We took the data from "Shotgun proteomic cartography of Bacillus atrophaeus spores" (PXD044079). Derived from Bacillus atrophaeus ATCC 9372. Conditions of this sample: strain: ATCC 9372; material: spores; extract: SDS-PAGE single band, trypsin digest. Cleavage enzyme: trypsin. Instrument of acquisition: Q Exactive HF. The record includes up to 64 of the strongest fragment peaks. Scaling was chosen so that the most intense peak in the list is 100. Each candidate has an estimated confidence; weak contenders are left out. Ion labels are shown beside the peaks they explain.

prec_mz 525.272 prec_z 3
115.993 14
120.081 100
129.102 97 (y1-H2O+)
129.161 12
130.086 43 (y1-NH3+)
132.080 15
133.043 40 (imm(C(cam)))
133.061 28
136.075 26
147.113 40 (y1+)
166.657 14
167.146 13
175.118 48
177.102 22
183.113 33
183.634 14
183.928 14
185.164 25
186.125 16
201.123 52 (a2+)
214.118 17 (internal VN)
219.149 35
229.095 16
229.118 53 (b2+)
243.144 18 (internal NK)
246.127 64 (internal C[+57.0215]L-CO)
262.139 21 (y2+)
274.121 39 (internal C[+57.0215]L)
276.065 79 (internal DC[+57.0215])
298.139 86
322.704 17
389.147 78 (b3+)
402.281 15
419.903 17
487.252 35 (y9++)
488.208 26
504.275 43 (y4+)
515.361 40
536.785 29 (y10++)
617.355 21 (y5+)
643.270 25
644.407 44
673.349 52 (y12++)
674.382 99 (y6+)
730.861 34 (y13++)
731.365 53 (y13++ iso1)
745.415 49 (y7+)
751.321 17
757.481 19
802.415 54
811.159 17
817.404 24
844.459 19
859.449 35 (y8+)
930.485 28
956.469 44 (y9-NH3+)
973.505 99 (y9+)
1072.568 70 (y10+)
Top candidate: IDC[+57.0215]LVNNAGINKDK - firm, 99%
Modifications: carbamidomethylation on C3
Intensity explained: 59%
Backbone bonds with an ion: 12 of 13
Source protein: 3-oxoacyl-(Acyl-carrier-protein) reductase (BATR1942_00935, A0ABM5LTX5)
Residues: 77-90
Neutral mass: 1572.794 Da
Likely interfering peptide: SGVGKSETALELVKR (3+, m/z 525.30): y1+ 175.118, y3+ 402.281, y4+ 515.361, y5+ 644.407, b9+ 817.404, b10+ 930.485